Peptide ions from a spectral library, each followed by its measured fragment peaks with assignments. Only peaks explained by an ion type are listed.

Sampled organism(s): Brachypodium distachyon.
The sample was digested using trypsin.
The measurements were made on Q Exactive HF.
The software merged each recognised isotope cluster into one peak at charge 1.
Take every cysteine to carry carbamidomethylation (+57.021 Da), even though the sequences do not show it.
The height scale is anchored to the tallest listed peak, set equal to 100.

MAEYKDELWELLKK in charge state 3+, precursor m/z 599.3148
129.10 100 y1-H2O
130.09 13 y1-NH3
136.08 27 Y immonium
147.11 22 y1
159.09 39 W immonium
175.09 52 a2
203.08 24 b2
275.21 22 y2
332.13 7 b3
388.29 12 y3
429.21 8 int ELW
501.38 17 y4
612.41 4 y5-H2O
630.42 20 y5
816.50 25 y6
867.35 3 b7
980.44 5 b8
1173.65 11 y9
Reliability: very high

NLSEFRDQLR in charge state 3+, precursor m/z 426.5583
112.09 3 R-NH3 immonium
120.08 100 F immonium
158.09 4 y1-NH3
175.12 21 y1
200.14 12 a2
416.26 5 y3
687.40 4 y5
834.46 16 y6
945.49 3 y7-H2O
963.50 7 y7
1050.53 32 y8
1163.62 4 y9
Reliability: very high

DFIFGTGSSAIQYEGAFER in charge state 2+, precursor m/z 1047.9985
120.08 86 F immonium
136.08 86 Y immonium
175.12 71 y1
235.11 50 a2
263.10 100 b2
376.19 34 b3
579.29 25 y5
708.33 32 y6
999.45 75 y8
1112.54 42 y9
1183.55 31 y10
1270.60 55 y11
1357.66 21 y12
1414.64 38 y13
1572.72 44 y15
Reliability: high

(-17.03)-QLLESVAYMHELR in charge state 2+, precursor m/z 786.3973
110.07 15 H immonium
175.12 25 y1
243.13 34 int LE
288.20 25 y2
338.21 45 b3
467.25 24 b4
537.27 10 y4-NH3
554.30 20 y4
635.34 10 b6-H2O
685.34 27 y5
724.39 15 b7
848.40 52 y6
919.44 100 y7
1105.55 29 y9
Reliability: very high

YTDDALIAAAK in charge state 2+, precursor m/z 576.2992
129.10 23 y1-H2O
130.09 8 y1-NH3
136.08 100 Y immonium
147.11 15 y1
187.07 5 int DA
199.18 4 int LI-CO
200.14 3 y2-H2O
217.08 2 int TD
218.15 2 y2
227.18 2 int LI
237.12 32 a2
265.12 7 b2
289.19 3 y3
300.16 5 int DAL
302.10 3 int DDA
360.23 12 y4
473.31 6 y5
586.39 2 y6
772.45 4 y8
887.48 24 y9
988.52 7 y10
Reliability: very high

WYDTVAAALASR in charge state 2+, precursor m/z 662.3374
136.08 8 Y immonium
159.09 64 W immonium
171.11 2 int VA
173.13 2 int TV-CO
175.12 10 y1
201.12 3 int TV
217.08 4 int DT
245.13 2 y2-NH3
262.15 4 y2
322.16 65 a2
327.20 2 int AAAL
333.19 7 y3
350.15 10 b2
362.13 4 int YDT-H2O
380.15 3 int YDT
446.27 8 y4
465.18 10 b3
517.31 19 y5
548.21 4 b4-H2O
566.22 4 b4
588.35 40 y6
659.38 100 y7
758.45 35 y8
859.50 39 y9
956.51 3 y10-H2O
957.50 2 y10-NH3
974.53 98 y10
1137.59 31 y11
Reliability: very high